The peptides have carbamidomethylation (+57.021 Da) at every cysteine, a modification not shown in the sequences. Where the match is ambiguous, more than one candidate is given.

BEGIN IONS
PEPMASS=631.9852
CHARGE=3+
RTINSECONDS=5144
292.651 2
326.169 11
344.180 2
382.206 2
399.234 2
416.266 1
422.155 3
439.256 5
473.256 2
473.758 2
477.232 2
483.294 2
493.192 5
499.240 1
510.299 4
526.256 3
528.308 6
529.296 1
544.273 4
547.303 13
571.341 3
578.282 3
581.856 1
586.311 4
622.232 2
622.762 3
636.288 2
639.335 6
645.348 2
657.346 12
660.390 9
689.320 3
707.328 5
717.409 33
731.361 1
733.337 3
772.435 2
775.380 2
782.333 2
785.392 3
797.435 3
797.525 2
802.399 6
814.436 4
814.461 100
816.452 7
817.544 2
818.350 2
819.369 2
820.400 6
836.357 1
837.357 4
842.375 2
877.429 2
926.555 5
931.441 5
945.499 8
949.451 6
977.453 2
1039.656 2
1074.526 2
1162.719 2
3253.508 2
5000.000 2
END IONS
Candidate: EITLAEYEMPGLMQLR
Certainty: 0.99
Theoretical neutral mass: 1892.9376 Da; Precursor error: -2.0 ppm; Share of listed intensity explained: 72%; Bonds covered: 10 of 15; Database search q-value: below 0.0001; Observed mass: 1892.934 Da
Peak labels: 326.169 [b3-H2O+], 344.180 [b3+], 399.234 [y3-NH3+], 416.266 [y3+], 422.155 [internal EYE], 439.256 [b4-H2O+], 473.256 [y8++], 477.232 [internal LAEY], 493.192 [internal AEYE], 510.299 [b5-H2O+], 528.308 [b5+], 529.296 [y4-H2O+], 547.303 [y4+], 639.335 [b6-H2O+], 657.346 [b6+], 660.390 [y5+], 717.409 [y6+], 797.435 [y7-NH3+], 802.399 [b7-H2O+], 814.461 [y7+], 820.400 [b7+], 931.441 [b8-H2O+], 945.499 [y8+], 949.451 [b8+], 1074.526 [y9+]

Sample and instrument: Species: Adineta vaga. Recorded for this sample: material: whole animal soluble protein extract. The proteins were cleaved with trypsin. Instrument | timsTOF Pro.